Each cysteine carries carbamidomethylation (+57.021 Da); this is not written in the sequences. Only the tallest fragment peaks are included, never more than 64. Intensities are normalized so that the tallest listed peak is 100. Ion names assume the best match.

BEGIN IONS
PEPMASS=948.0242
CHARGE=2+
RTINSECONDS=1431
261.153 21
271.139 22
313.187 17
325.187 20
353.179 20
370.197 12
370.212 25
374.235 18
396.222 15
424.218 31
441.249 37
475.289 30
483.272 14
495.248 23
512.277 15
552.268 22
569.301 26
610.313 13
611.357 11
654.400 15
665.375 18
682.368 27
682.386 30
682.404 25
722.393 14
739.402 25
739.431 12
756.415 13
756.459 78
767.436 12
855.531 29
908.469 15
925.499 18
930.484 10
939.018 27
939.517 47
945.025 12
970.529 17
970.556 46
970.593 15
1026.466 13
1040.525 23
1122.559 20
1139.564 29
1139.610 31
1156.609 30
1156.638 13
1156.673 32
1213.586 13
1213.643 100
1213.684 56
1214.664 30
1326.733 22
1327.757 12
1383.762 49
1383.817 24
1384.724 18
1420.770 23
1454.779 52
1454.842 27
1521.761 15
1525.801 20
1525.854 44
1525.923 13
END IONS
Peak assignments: 261.153 [y2 +NK]; 374.235 [y3 +I]; 475.289 [y4 +T]; 756.459 [y7 +PAL]; 855.531 [y8 +V]; 970.556 [y9 +D]; 1156.638 [y10 +W]; 1213.643 [y11 +G]; 1326.733 [y12 +I]; 1383.762 [y13 +G]; 1454.779 [y14 +A]; 1525.854 [y15 +A]; 271.139 [b3 +QAA]; 370.212 [b4 +V]; 441.249 [b5 +A]; 512.277 [b6 +A]; 569.301 [b7 +G]; 682.386 [b8 +I]; 739.402 [b9 +G]; 925.499 [b10 +W]; 1040.525 [b11 +D]; 1139.564 [b12 +V]; 1420.770 [b15 +PAL]; 739.431 [y7-NH3]; 1139.610 [y10-NH3]; 353.179 [b4-NH3]; 424.218 [b5-NH3]; 495.248 [b6-NH3]; 552.268 [b7-NH3]; 722.393 [b9-NH3]; 908.469 [b10-NH3]; 1122.559 [b12-NH3]; 939.018 [precursor-H2O++]; 939.517 [precursor-NH3++]; 313.187 [int. AAVA]
Candidates: {"QAAVAAGIGWDVPALTINK": "99%"}
Modified residues: none
Calculated monoisotopic mass: 1894.0312 Da
Mass error: +1.4 ppm
Explained intensity: 66%
Backbone bonds with an ion: 13 of 18
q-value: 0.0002
Order not shown by the fragments: Q1-A3, P13-L15, N18-K19

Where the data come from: Enzymatic digestion was performed using trypsin. Measurements were performed with TripleTOF 5600 as the instrument.